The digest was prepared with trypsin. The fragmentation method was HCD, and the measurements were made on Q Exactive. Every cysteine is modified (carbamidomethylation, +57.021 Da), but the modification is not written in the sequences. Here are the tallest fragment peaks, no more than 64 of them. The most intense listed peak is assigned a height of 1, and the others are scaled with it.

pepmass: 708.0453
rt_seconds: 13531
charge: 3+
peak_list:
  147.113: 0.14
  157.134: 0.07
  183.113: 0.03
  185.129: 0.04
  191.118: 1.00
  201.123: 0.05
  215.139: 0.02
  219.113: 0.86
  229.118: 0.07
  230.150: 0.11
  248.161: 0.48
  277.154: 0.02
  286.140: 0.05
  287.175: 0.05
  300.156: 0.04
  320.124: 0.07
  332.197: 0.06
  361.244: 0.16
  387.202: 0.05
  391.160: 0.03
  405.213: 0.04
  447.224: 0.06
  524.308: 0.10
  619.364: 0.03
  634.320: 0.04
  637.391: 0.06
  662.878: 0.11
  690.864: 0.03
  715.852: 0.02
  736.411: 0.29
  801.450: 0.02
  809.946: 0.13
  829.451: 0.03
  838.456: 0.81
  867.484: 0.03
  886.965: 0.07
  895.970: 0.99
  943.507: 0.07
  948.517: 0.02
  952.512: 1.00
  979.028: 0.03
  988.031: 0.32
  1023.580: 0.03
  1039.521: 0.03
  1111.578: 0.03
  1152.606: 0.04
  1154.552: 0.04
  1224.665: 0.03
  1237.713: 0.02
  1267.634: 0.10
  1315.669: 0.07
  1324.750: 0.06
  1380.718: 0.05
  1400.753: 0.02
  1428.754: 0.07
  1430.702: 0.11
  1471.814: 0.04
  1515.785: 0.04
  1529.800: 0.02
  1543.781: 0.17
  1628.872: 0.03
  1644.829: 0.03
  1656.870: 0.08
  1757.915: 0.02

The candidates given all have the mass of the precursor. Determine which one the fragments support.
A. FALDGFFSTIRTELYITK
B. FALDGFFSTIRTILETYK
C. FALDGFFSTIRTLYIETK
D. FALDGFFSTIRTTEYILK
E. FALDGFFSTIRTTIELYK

FALDGFFSTIRTELYITK, labeled A. How many b and y ions does each candidate match? 21 for A, 17 for B, 18 for C, 17 for D and 17 for E.

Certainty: 99%
Peak identities: 147.113 = y1; 157.134 = int. AL-CO; 185.129 = int. AL; 191.118 = a2; 201.123 = int. LD-CO; 215.139 = int. TI; 219.113 = b2; 229.118 = int. LD; 230.150 = y2-H2O; 248.161 = y2; 277.154 = int. LY; 286.140 = int. LDG; 300.156 = int. ALD; 320.124 = int. DGF; 332.197 = b3; 361.244 = y3; 447.224 = b4; 524.308 = y4; 619.364 = y10^2+; 637.391 = y5; 662.878 = y11^2+; 736.411 = y12^2+; 809.946 = y13^2+; 829.451 = y14-H2O^2+; 838.456 = y14^2+; 867.484 = y7; 886.965 = y15-H2O^2+; 895.970 = y15^2+; 943.507 = y16-H2O^2+; 952.512 = y16^2+; 979.028 = y17-H2O^2+; 988.031 = y17^2+; 1023.580 = y8; 1237.713 = y10; 1324.750 = y11; 1471.814 = y12